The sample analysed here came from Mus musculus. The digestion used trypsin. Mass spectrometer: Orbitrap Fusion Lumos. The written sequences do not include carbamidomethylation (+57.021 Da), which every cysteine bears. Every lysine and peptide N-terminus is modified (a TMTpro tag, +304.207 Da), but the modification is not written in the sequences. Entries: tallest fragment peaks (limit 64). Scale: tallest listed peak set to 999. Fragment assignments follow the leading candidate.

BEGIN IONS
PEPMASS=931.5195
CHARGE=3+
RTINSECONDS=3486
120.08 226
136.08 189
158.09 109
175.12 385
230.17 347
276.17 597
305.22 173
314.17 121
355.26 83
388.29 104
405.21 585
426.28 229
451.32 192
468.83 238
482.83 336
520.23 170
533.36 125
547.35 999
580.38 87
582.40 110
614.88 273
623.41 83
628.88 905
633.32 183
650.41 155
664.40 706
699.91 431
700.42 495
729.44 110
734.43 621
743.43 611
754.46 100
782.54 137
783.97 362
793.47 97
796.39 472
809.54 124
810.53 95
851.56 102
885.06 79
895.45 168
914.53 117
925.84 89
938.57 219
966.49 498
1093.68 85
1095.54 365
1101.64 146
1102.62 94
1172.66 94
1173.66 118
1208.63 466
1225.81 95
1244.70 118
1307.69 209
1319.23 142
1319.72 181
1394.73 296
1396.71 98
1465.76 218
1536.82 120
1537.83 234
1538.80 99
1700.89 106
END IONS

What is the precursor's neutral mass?
2791.537 Da, found by subtracting 1.00728 from the m/z and multiplying the difference by 3.

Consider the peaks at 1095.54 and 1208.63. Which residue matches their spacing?
Peak-to-peak difference 113.09; matches leucine or isoleucine (L/I), residue mass 113.08.

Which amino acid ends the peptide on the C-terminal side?
The residue is arginine (R).

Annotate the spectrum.
175.12 = y1 +R | 276.17 = y2 +T | 405.21 = y3 +E | 520.23 = y4 +D | 633.32 = y5 +I | 796.39 = y6 +Y | 895.45 = y7 +V | 966.49 = y8 +A | 1095.54 = y9 +E | 1208.63 = y10 +L | 1307.69 = y11 +V | 1394.73 = y12 +S | 1465.76 = y13 +A | 1536.82 = y14 +A | 851.56 = b2 +KN | 426.28 = b2++ | 482.83 = b3++ +I | 1093.68 = b4 +E | 547.35 = b4++ | 628.88 = b5++ +Y | 664.40 = b6++ +A | 699.91 = b7++ +A | 743.43 = b8++ +S | 158.09 = y1-NH3 | 734.43 = b8-H2O++ | 783.97 = b9-H2O++ | 925.84 = p-NH3+++ | 314.17 = internal LEA | 136.08 = imm(Y) | 305.22 = cleaved tag | 700.42 = b7++ isotope

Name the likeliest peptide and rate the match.
KNIEYAASVLEAVYIDETR 99%

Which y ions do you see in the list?
y1, y2, y3, y4, y5, y6, y7, y8, y9, y10, y11, y12, y13 and y14.